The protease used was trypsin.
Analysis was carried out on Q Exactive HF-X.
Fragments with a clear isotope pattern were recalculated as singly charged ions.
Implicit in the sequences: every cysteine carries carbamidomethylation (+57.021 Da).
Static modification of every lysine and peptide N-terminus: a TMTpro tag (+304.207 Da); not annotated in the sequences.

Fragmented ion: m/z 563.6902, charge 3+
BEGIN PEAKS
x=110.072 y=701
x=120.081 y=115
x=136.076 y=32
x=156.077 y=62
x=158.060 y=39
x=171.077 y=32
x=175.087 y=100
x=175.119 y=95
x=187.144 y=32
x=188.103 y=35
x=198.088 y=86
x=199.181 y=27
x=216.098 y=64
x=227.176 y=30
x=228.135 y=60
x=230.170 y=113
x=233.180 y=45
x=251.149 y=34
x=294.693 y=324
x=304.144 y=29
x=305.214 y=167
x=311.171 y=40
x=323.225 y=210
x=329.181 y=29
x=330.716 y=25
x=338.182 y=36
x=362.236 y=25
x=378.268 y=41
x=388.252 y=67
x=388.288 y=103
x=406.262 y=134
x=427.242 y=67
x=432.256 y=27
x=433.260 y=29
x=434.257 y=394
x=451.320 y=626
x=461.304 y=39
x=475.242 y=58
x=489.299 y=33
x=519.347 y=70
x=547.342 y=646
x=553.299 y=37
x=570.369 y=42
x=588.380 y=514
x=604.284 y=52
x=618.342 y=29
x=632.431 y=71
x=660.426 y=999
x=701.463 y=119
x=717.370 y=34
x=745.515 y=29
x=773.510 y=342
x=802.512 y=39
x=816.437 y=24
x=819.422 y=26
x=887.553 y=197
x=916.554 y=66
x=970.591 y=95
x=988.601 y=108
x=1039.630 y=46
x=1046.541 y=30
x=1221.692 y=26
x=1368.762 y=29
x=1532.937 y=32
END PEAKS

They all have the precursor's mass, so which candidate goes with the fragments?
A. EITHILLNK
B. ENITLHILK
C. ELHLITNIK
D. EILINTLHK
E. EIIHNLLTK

Candidate D. How many b and y ions match? 3 for A, 2 for B, 3 for C, 12 for D and 4 for E.

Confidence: firm
Ion assignments: 660.43 (b3), 110.07 (Imm-H), 547.34 (b2), 451.32 (y1), 588.38 (y2), 434.26 (b1), 773.51 (b4), 294.69 (y2²⁺), 887.55 (b5), 305.21 (tag ion), 406.26 (a1), 701.46 (y3), 988.60 (b6), 970.59 (b6-H2O), 198.09 (internal NT-H2O), 632.43 (a3), 519.35 (a2), 916.55 (y5), 216.10 (internal NT), 228.14 (internal IN), 570.37 (y2-H2O), 311.17 (internal INT-H2O), 802.51 (y4), 188.10 (internal NT-CO), 251.15 (internal LH), 227.18 (internal IL), 745.52 (a4), 329.18 (internal INT), 199.18 (internal IL-CO)